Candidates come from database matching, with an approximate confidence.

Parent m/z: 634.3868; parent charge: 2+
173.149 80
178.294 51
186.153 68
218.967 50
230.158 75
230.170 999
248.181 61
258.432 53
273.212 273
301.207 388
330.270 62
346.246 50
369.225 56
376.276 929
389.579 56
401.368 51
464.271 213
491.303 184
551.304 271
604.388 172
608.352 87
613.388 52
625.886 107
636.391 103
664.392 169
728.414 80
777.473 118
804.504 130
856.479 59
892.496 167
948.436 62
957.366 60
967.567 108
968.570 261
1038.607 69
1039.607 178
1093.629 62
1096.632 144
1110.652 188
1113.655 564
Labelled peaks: y1 (376.276); y2 (491.303); y3 (604.388); y5 (804.504); y6 (967.567); b1 (301.207); b2 (464.271); b3 (551.304); b4 (664.392); b5 (777.473); b6 (892.496); a1 (273.212); a4 (636.391); whole tag (230.170)
Candidate: [TMT6plex]-AYSLLDK[TMT6plex]
Chance of being right: 99%
Modifications: a TMT 6/10/11-plex tag on the N-terminus and a TMT 6/10/11-plex tag on K7 | Formula: C53[13C]8H100N10[15N]2O16 | Theoretical neutral mass: 1266.7589 Da | Precursor error: +0.1 ppm | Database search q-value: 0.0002 | Protein match: TBC1 domain family member 4 (TBC1D4, A0A8C0MST8) | Neutral mass: 1266.759 Da | Residues the ladder does not order: none

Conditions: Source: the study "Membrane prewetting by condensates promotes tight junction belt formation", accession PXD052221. Species: Canis lupus familiaris. Sample conditions: strain: MDCK-II. Proteins were digested with trypsin. Which instrument? Orbitrap Fusion Lumos.